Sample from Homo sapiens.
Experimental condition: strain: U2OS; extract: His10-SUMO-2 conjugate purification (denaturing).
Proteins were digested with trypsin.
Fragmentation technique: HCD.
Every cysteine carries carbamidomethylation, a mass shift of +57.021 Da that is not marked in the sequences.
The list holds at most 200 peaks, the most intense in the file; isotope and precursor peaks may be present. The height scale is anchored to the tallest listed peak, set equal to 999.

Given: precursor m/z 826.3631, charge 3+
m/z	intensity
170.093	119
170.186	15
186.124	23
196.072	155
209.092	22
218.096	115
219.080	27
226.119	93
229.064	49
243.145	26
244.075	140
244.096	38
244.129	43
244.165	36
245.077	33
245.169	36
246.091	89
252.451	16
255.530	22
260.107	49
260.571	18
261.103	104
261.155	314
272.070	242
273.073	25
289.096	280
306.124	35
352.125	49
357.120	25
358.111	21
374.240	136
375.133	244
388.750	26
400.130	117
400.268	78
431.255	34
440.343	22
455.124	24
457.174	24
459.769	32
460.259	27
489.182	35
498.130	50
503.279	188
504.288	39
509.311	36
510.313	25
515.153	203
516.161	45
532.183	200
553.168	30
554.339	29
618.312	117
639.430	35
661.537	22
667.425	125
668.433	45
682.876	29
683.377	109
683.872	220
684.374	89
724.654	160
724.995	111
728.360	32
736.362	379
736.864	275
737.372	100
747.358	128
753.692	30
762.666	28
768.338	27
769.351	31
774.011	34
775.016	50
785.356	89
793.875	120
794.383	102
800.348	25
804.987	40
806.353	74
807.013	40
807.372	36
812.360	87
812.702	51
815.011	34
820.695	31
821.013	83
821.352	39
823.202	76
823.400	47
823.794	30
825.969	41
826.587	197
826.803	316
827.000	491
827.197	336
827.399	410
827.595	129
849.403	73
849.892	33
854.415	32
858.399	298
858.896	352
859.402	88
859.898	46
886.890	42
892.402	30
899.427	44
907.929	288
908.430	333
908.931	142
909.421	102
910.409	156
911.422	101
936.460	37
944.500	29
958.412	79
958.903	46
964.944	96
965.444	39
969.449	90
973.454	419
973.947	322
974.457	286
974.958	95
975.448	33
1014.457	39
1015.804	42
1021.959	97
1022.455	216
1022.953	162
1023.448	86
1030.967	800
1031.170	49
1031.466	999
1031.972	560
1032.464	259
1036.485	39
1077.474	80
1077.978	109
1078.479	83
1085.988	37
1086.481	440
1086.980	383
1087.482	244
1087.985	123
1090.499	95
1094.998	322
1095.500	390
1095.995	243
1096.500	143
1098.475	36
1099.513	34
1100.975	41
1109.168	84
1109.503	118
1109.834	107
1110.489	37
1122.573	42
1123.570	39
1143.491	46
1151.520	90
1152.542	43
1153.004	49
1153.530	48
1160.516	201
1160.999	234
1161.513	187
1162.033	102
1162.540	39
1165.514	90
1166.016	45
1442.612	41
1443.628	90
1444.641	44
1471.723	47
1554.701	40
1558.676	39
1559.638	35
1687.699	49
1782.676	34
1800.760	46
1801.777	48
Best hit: (+43.01)-NMQDMVEDYRNKYEDEINK
Estimated confidence: secure
PTMs: carbamylation on the N-terminus; Monoisotopic mass: 2476.0635 Da; Error: +1.6 ppm; Intensity explained: 59%; Bond coverage: 15 of 18; Source protein: Keratin, type II cytoskeletal 1 (KRT1, P04264); Residues: 258-276; Organism: Homo sapiens; Precursor neutral mass: 2476.067 Da; Residues whose order the peaks leave open: Y9-R10, N11-K12, N18-K19
Marked peaks:
ion	m/z
y2-H2O	243.145
y2-NH3	244.129
internal ED	245.077
internal MQ	260.107
a2	261.103
y2	261.155
b2-NH3	272.070
b2-NH3 M+1	273.073
b2	289.096
y3	374.240
internal MQD	375.133
b3-NH3	400.130
y4	503.279
b4-NH3	515.153
b4-NH3 M+1	516.161
b4	532.183
y5	618.312
y11(2+)	736.362
y11(2+) M+1	736.864
y11(2+) M+2	737.372
y6	747.358
y18(3+)	774.011
y12-NH3(2+)	785.356
y12(2+)	793.875
y12(2+) M+1	794.383
parent-NH3(3+)	820.695
y13-H2O(2+)	849.403
y13-NH3(2+)	849.892
y13(2+)	858.399
y13(2+) M+1	858.896
y13(2+) M+2	859.402
y13(2+) M+3	859.898
y7-H2O	892.402
y14-NH3(2+)	899.427
y14(2+)	907.929
y14(2+) M+1	908.430
y14(2+) M+2	908.931
y7	910.409
y15-NH3(2+)	964.944
y15-NH3(2+) M+1	965.444
y15(2+)	973.454
y15(2+) M+1	973.947
y15(2+) M+2	974.457
y15(2+) M+3	974.958
y16-H2O(2+)	1021.959
y16-NH3(2+)	1022.455
y16-NH3(2+) M+1	1022.953
y16-NH3(2+) M+2	1023.448
y16(2+)	1030.967
y16(2+) M+1	1031.466
y16(2+) M+2	1031.972
y17-H2O(2+)	1085.988
y17-NH3(2+)	1086.481
y17-NH3(2+) M+1	1086.980
y17-NH3(2+) M+2	1087.482
y17-NH3(2+) M+3	1087.985
y17(2+)	1094.998
y17(2+) M+1	1095.500
y17(2+) M+2	1095.995
y17(2+) M+3	1096.500
y18-H2O(2+)	1151.520
y9	1152.542
y18(2+)	1160.516
y11	1471.723